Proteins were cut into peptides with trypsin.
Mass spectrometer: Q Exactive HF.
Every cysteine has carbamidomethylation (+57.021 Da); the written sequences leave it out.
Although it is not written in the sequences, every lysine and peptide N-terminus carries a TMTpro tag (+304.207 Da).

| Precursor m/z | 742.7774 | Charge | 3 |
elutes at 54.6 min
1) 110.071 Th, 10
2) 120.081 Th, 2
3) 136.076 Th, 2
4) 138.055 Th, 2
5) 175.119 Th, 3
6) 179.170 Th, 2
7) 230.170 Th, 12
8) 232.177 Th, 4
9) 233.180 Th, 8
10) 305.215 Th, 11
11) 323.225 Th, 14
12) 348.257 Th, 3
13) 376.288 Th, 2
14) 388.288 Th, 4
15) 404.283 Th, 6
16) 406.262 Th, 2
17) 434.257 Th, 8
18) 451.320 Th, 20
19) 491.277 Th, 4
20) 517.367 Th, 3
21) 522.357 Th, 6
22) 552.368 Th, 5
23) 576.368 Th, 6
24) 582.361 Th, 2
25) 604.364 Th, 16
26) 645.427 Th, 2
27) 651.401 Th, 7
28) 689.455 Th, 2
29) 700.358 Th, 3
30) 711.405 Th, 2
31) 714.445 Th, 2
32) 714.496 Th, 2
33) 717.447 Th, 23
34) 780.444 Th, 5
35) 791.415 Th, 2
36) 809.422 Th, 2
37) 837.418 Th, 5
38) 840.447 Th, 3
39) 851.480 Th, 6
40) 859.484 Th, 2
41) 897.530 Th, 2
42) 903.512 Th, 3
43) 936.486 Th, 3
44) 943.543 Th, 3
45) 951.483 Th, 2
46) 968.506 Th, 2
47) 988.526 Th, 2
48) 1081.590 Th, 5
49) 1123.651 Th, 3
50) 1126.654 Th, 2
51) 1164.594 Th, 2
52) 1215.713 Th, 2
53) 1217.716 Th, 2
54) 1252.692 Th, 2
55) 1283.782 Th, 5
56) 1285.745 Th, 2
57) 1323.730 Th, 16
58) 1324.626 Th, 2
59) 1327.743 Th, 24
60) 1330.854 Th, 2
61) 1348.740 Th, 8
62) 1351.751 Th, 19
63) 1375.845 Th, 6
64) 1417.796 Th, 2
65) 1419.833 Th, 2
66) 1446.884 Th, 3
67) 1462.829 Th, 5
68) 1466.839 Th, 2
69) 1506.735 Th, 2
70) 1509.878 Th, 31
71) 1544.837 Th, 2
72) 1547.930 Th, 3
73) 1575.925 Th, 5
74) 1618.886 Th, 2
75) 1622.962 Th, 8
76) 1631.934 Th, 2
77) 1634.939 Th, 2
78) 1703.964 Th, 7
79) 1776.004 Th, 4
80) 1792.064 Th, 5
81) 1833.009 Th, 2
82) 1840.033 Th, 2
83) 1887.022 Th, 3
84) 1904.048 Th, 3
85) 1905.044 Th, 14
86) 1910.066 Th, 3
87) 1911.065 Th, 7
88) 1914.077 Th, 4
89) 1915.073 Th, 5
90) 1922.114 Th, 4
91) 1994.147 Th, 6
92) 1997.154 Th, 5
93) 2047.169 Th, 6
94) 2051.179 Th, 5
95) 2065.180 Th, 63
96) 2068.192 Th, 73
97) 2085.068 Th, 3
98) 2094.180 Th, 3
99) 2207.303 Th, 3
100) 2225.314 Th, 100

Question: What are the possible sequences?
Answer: {"EGILPEKAEEAK": 0.99}

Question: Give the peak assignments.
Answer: y1 at 451.32 | y2 at 522.36 | y3 at 651.40 | y4 at 780.44 | y5 at 851.48 | y6 at 1283.78 | y8 at 1509.88 | y9 at 1622.96 | b1 at 434.26 | b2 at 491.28 | b3 at 604.36 | b4 at 717.45 | b6 at 943.54 | b7 at 1375.85 | b8 at 1446.88 | b9 at 1575.93 | b11 at 1776.00 | a1 at 406.26 | a3 at 576.37 | a4 at 689.46 | a9 at 1547.93 | internal PEKAE at 859.48 | internal PEKAEE at 988.53 | whole tag at 305.22

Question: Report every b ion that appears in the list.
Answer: b1, b2, b3, b4, b6, b7, b8, b9 and b11.